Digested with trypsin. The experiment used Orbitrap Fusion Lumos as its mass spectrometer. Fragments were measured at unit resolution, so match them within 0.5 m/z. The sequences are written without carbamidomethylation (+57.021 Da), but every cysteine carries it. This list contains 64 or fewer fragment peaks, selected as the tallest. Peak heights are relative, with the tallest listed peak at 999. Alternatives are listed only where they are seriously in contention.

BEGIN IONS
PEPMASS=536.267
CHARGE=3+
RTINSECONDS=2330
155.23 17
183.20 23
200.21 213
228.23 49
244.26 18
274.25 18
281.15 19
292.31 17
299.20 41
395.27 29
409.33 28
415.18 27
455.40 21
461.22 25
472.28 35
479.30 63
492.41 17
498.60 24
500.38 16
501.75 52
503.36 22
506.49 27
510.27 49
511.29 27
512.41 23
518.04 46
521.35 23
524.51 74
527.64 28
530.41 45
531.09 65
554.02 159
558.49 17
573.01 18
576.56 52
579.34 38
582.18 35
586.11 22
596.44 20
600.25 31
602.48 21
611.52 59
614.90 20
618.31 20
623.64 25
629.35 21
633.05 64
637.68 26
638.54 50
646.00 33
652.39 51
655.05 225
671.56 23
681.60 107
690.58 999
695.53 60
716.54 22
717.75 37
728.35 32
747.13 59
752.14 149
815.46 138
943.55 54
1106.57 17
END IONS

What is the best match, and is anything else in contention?
NIASDYKYKEGYR (99%)

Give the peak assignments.
a2 200.21; b2 228.23; b3 299.20; y3 395.27; y7^2+ 472.28; y8^2+ 554.02; y9^2+ 611.52; y5 652.39; y10^2+ 655.05; y11-H2O^2+ 681.60; y11^2+ 690.58; y12^2+ 747.13; y6 815.46; y7 943.55; y8 1106.57

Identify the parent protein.
Nebulin isoform X1 (NEB, A0ABM5F1Q5), residues 3269 to 3281.

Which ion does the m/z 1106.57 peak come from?
That's y8 at m/z 1106.57, in other words the last 8 residues (YKYKEGYR), charge 1+.

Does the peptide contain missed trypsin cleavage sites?
Yes, 2; the enzyme did not cut after K7 and K9.

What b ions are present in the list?
b2 and b3.